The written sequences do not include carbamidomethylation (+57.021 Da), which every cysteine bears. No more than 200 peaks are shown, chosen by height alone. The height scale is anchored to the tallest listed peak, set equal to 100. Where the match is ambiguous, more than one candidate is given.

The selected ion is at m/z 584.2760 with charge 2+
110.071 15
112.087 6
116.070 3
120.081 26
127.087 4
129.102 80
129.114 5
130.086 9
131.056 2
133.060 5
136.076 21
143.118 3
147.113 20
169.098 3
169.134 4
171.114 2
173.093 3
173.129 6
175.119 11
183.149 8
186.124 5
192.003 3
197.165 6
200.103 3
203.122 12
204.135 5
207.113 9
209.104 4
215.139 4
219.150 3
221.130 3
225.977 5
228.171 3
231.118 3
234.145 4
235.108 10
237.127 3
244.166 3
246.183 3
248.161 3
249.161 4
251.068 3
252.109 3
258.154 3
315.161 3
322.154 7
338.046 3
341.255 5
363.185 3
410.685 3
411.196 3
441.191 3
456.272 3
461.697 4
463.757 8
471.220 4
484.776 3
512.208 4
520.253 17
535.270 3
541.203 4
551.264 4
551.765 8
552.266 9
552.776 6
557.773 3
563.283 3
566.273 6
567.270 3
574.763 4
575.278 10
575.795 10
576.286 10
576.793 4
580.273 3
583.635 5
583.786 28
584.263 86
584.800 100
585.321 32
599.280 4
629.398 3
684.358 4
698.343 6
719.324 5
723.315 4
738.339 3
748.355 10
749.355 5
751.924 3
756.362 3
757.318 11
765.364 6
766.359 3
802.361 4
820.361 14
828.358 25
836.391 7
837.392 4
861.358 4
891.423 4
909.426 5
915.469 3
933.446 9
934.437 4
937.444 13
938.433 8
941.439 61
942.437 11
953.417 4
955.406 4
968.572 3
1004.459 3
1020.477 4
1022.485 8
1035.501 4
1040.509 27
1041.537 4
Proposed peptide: FSITCSTHSK
Estimated probability: 99%
Modified residues: only the fixed ones | Chemical formula: C49H78N14O17S | Error: -1.3 ppm | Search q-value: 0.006 | Observed mass: 1166.537 Da
Identified fragments: 110.07 [imm H]; 120.08 [imm F]; 129.10 [y1-H2O]; 130.09 [y1-NH3]; 147.11 [y1]; 207.11 [a2]; 234.15 [y2]; 235.11 [b2]; 410.69 [y7^2+]; 820.36 [y7]; 933.45 [y8]; 1020.48 [y9]

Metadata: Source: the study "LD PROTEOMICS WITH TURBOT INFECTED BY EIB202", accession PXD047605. This one is from Scophthalmus maximus. Experimental condition: material: liver lipid droplets; time: 48 hours post-injection; treatment: PBS injection (control). Digestion enzyme: trypsin. The fragmentation method was HCD, and the measurements were made on Q Exactive HF.